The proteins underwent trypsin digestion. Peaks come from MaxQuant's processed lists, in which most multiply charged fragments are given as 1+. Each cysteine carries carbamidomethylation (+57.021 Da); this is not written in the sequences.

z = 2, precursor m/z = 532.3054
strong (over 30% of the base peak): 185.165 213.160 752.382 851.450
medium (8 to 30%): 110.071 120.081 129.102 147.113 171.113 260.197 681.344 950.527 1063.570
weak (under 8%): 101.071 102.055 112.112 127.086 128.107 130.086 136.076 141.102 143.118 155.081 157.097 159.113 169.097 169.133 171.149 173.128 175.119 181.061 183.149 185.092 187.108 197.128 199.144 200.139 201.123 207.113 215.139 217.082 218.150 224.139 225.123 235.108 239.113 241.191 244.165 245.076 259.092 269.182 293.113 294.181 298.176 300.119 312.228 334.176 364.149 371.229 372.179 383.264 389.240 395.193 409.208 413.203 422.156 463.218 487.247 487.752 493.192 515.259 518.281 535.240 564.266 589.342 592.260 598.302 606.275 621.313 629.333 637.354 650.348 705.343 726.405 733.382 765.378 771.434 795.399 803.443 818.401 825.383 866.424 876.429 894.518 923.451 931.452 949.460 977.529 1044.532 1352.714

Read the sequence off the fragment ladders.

The precursor at m/z 532.3054 with charge 2+ has a neutral mass of 1062.596 Da.

y ladder, starting at 19.018 for water plus a proton, read from the C-terminus:
y1 147.113: +128.095 = K
y2 260.197: +113.084 = L/I
y3 389.240: +129.043 = E
y4 518.281: +129.041 = E
y5 681.344: +163.063 = Y
y6 752.382: +71.038 = A
y7 851.450: +99.068 = V
The gap from the last y ion to the whole peptide (MH+) is 212.15, which corresponds to a gap (could be L/I + V, in either order)

The b-ion series, read from the N-terminus, with a start of 1.007 (one proton):
b2 213.160: +212.153 = a gap (could be L/I + V, in either order)
b3 312.228: +99.068 = V
b4 383.264: +71.036 = A

That gives [gap 212.153]VAYEELK; these steps do not settle the rest. I and L are not distinguished.

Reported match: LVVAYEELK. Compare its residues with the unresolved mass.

212.153 = LV (calculated 212.152)
Peptide mass: 1062.596 Da (calculated).

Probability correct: 99%
Assigned peaks: {"immonium E": 102.055, "y1-18": 129.102, "y1-17": 130.086, "immonium Y": 136.076, "internal VA-28": 143.118, "y1": 147.113, "internal VA": 171.113, "internal VV-28": 171.149, "a2": 185.165, "internal VV": 199.144, "internal AY-28": 207.113, "b2": 213.160, "internal AY": 235.108, "internal EE": 259.092, "y2": 260.197, "internal YE": 293.113, "b3": 312.228, "internal VAY": 334.176, "internal AYE": 364.149, "y3-18": 371.229, "internal EEL": 372.179, "b4": 383.264, "y3": 389.240, "internal YEE": 422.156, "internal VAYE": 463.218, "internal AYEE": 493.192, "y4": 518.281, "internal YEEL": 535.240, "y5": 681.344, "y6": 752.382, "y7": 851.450}